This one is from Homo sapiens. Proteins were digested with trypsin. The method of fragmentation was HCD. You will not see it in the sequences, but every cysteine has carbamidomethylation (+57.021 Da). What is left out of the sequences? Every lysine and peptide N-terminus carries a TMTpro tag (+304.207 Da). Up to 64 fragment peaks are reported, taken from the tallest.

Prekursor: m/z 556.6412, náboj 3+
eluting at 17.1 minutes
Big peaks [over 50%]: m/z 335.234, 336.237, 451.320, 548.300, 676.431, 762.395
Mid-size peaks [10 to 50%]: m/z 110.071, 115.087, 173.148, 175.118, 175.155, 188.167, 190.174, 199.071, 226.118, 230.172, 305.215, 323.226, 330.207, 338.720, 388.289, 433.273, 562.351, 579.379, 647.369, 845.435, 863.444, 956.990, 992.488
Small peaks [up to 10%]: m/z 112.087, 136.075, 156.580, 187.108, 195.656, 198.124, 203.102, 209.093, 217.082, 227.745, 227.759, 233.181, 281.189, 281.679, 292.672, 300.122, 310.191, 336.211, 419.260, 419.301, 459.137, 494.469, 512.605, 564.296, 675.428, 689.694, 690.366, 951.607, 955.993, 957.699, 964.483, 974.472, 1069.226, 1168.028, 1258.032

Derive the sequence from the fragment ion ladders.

Precursor (3+) at m/z 556.6412: neutral mass 1666.902 Da.

The y series goes from the C-terminus, and its starting value is water plus a proton (19.018):
y1 451.320: +432.302 = K(+304.21)
y2 579.379: +128.059 = Q
y3 676.431: +97.052 = P
From the last y ion to the intact peptide (MH+): 991.48 = residues left unassigned

In the b series, reading runs from the N-terminus and begins at a proton (1.007):
b1 433.273: +432.266 = Q with the terminal +304.21
b2 548.300: +115.027 = D
b3 647.369: +99.069 = V
b4 762.395: +115.026 = D
b5 863.444: +101.049 = T
b6 992.488: +129.044 = E
Interval from the last b ion to the full peptide (MH+ less H2O): 657.41 = residues left unassigned

The matched sequence, QDVDTEPQK, has a theoretical mass of 1666.902 Da.

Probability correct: 99%
Explained peaks: b2 = 548.300 | y1 = 451.320 | y3 = 676.431 | b4 = 762.395 | y3++ = 338.720 | y2 = 579.379 | b3 = 647.369 | b1 = 433.273 | whole tag = 305.215 | b5-H2O = 845.435 | y2-NH3 = 562.351 | int DT-H2O = 199.071 | y3-NH3++ = 330.207 | int PQ = 226.118 | b6 = 992.488 | b5 = 863.444 | int PQ-CO = 198.124 | y2-NH3++ = 281.679 | b6-H2O = 974.472 | int DT = 217.082